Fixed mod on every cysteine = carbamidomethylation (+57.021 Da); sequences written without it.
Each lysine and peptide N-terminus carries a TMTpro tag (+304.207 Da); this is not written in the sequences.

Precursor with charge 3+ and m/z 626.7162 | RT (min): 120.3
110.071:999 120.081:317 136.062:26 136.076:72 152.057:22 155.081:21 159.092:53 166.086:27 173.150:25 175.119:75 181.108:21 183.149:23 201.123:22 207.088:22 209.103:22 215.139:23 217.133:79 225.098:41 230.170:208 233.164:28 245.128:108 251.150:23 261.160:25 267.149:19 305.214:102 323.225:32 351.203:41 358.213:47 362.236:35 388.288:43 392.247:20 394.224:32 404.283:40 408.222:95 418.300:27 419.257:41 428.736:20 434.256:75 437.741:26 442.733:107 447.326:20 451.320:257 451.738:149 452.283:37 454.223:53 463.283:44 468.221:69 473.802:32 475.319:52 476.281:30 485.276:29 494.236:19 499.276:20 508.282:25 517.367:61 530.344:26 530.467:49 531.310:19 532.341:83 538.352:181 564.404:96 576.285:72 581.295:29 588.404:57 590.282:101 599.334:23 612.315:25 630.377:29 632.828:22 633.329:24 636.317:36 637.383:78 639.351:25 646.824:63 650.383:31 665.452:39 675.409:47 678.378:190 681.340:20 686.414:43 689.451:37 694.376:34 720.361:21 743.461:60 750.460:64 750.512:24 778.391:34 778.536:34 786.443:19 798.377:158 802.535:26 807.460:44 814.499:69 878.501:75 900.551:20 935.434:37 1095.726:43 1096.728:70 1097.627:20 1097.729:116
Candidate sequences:
  EPFHSILSVLK (99%)
Mods: only the fixed ones; Formula: C76[13C]14H146N16[15N]4O22; Monoisotopic mass: 1877.1272 Da; Precursor mass error: -0.2 ppm; Bond coverage: 8 of 10; Protein match: NAD(P)H-hydrate epimerase (NAXE, Q8NCW5); Protein positions: 198-208; Residues whose order the peaks leave open: L7-V9
Assigned peaks: imm. H (110.071), imm. F (120.081), y_1 (451.320), b_3 (678.378), b_5²⁺ (451.738), b_5-H2O²⁺ (442.733), whole tag (305.214), y_2 (564.404), b_4²⁺ (408.222), b_1 (434.256), a_3 (650.383), b_6²⁺ (508.282), b_8-H2O²⁺ (599.334), b_6-H2O²⁺ (499.276), b_2 (531.310)

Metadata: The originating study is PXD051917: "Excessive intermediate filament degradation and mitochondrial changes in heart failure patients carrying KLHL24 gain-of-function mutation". The sample originates from Homo sapiens. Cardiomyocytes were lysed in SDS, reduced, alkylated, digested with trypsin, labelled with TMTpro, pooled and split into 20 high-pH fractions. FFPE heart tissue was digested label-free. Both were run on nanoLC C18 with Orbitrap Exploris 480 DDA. The digestion used trypsin. Setup: Orbitrap Exploris 480, HCD.